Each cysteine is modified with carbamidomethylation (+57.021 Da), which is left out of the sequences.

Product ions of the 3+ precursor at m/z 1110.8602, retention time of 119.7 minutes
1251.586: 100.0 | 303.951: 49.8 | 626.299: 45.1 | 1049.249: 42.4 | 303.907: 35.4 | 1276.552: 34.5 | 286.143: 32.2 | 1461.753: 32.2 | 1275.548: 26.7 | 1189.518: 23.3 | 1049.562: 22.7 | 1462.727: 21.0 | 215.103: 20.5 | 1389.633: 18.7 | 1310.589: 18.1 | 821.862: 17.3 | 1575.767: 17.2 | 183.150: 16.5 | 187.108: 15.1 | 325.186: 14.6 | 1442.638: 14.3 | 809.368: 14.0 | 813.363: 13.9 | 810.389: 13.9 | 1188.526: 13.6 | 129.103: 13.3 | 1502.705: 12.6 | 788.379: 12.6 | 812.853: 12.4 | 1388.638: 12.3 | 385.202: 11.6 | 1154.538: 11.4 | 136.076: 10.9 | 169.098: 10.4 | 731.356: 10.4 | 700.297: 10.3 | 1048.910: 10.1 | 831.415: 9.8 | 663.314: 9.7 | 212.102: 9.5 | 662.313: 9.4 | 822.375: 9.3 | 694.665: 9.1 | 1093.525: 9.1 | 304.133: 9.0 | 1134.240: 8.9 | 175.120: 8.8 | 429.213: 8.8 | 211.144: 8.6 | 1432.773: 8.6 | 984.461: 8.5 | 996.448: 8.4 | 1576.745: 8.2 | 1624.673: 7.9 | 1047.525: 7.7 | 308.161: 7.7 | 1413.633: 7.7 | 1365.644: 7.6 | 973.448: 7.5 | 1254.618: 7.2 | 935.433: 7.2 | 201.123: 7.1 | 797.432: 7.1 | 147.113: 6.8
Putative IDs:
1. DVAVSYYHFDLMNSINPLPGTWEEYLEK | 0.90
Molecular formula: C154H220N34O47S
Monoisotopic mass: 3329.5591 Da
Mass error: -0.1 ppm
Intensity explained: 48%
Fragment annotation: y(10) at 1251.586, y(10)^2 at 626.299, b(3) at 286.143, y(12) at 1461.753, b(2) at 215.103, b(11) at 1310.589, b(14)^2 at 821.862, y(13) at 1575.767, internal-PL-28 at 183.150, a(2) at 187.108, internal-INP at 325.186, b(14)-17^2 at 813.363, y(6) at 810.389, y(1)-18 at 129.103, y(13)^2 at 788.379, b(14)-18^2 at 812.853, b(4) at 385.202, y(9) at 1154.538, imm(Y) at 136.076, y(12)^2 at 731.356, internal-PGTWEE at 700.297, internal-NP at 212.102, internal-PL at 211.144, y(7) at 996.448, b(8) at 935.433, internal-SI at 201.123, y(1) at 147.113

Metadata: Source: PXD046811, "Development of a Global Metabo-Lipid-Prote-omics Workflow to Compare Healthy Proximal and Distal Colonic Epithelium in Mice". Organism(s): Mus musculus. Sample details: genotype: wild type; health: healthy. The protease used was trypsin. The fragmentation method was HCD, and the measurements were made on Q Exactive HF-X.